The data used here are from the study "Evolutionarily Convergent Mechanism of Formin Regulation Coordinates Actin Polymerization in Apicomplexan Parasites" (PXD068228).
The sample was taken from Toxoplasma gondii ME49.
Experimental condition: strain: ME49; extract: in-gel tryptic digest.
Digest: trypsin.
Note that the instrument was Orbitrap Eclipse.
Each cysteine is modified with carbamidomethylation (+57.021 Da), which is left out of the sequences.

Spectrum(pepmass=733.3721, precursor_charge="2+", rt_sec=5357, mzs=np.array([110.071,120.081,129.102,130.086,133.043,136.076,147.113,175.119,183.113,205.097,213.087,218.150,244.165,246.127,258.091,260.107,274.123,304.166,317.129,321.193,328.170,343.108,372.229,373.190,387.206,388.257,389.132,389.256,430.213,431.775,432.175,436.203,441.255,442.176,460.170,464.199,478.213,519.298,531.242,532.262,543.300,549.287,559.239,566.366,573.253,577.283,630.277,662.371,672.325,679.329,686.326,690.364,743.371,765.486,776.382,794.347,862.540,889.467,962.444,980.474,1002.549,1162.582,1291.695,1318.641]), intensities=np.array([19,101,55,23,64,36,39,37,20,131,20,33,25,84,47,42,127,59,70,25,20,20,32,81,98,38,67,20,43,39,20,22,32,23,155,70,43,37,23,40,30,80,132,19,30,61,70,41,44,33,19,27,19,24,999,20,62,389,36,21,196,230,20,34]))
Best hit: FGVCLLPCMAVAK (near certain)
Error: +0.3 ppm; Intensity explained: 81%; Backbone bonds with an ion: 10 of 12; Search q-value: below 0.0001; Observed mass: 1464.730 Da
Identified fragments:
* 147.11 = y1 +K
* 218.15 = y2 +A
* 388.26 = y4 +AV
* 519.30 = y5 +M
* 679.33 = y6 +C
* 776.38 = y7 +P
* 889.47 = y8 +L
* 1002.55 = y9 +L
* 1162.58 = y10 +C
* 205.10 = b2 +FG
* 304.17 = b3 +V
* 464.20 = b4 +C
* 577.28 = b5 +L
* 690.36 = b6 +L
* 129.10 = y1-18
* 130.09 = y1-17
* 436.20 = a4
* 549.29 = a5
* 662.37 = a6
* 246.13 = internal CL-28
* 258.09 = internal PC
* 260.11 = internal VC
* 274.12 = internal CL
* 317.13 = internal GVC
* 373.19 = internal VCL
* 387.21 = internal CLL
* 389.13 = internal PCM
* 430.21 = internal GVCL
* 460.17 = internal PCMA
* 559.24 = internal PCMAV
* 630.28 = internal PCMAVA
* 120.08 = F immonium
* 133.04 = C(cam) immonium